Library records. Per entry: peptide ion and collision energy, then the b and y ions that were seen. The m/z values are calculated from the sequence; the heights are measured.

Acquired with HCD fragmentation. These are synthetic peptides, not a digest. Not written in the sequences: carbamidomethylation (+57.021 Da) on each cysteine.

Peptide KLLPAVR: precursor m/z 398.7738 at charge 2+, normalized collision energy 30
175.119(110) = y1
221.642(50) = y4++
242.186(60) = b2
274.187(10) = y2
278.184(10) = y5++
345.224(30) = y3
355.270(90) = b3
442.277(999) = y4
555.361(789) = y5
668.445(619) = y6

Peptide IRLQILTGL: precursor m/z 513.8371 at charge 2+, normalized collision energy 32
132.102(470) = y1
189.123(739) = y2
256.171(60) = b4++
270.192(70) = b2
290.171(360) = y3
312.713(40) = b5++
369.255(20) = b6++
383.277(30) = b3
403.255(30) = y4
419.779(130) = b7++
448.290(30) = b8++
511.335(490) = b4
624.419(999) = b5
737.503(949) = b6
838.551(490) = b7
895.572(400) = b8
913.583(30) = y8

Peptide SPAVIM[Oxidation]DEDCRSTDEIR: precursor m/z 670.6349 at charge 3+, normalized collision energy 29
175.119(70) = y1
185.092(240) = b2
256.129(480) = b3
288.203(180) = y2
355.198(230) = b4
417.246(120) = y3
468.282(50) = b5
518.746(490) = y8++
576.259(40) = y9++
615.317(10) = b6
633.320(10) = y5
640.780(170) = y10++
698.294(180) = y11++
720.352(30) = y6
739.816(210) = b13++
771.812(470) = y12++
828.354(999) = y13++
861.851(10) = b15++
877.888(450) = y14++
913.406(509) = y15++
961.933(20) = y16++
974.414(30) = b9
1036.484(10) = y8

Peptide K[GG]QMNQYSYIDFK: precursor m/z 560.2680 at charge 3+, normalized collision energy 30
147.113(140) = y1
294.181(519) = y2
308.647(90) = b4++
371.204(150) = b2
372.677(80) = b5++
409.208(300) = y3
454.208(30) = b6++
502.244(160) = b3
522.292(300) = y4
616.287(190) = b4
685.356(440) = y5
744.346(500) = b5
772.388(999) = y6
907.409(40) = b6
935.451(270) = y7
994.441(20) = b7

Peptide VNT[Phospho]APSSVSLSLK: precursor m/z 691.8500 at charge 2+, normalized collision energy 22
147.113(30) = y1
214.119(130) = b2
260.197(20) = y2
347.229(40) = y3
395.133(110) = b3
459.269(40) = y9++
460.313(10) = y4
466.170(220) = b4
547.345(90) = y5
642.316(90) = y12++
646.413(30) = y6
733.445(20) = y7
820.477(40) = y8
917.530(999) = y9
988.567(100) = y10
1036.471(20) = b10
1169.581(70) = y11

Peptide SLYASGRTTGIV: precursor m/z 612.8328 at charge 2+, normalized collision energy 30
118.086(180) = y1
201.123(350) = b2
231.170(60) = y2
364.187(140) = b3
418.717(40) = b8++
435.224(70) = b4
497.751(70) = b10++
512.775(60) = y10++
646.388(40) = y6
703.410(310) = y7
735.378(60) = b7
790.442(999) = y8
861.479(889) = y9
937.474(70) = b9
994.495(500) = b10
1024.542(539) = y10
1107.579(150) = b11

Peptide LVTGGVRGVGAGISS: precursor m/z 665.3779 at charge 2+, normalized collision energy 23
106.050(30) = y1
193.082(999) = y2
213.160(719) = b2
306.166(70) = y3
314.207(170) = b3
363.187(120) = y4
371.229(30) = b4
428.250(50) = b5
434.225(60) = y5
484.288(40) = b11++
491.246(280) = y6
508.778(10) = y12++
512.799(569) = b12++
527.319(50) = b6
559.302(509) = y13++
569.341(739) = b13++
608.836(50) = y14++
612.857(679) = b14++
683.420(100) = b7
740.441(20) = b8
803.437(90) = y9
839.510(340) = b9
896.531(80) = b10
902.505(20) = y10
959.527(60) = y11
967.568(190) = b11
1016.548(170) = y12
1024.590(480) = b12
1117.596(599) = y13
1137.674(480) = b13
1216.664(10) = y14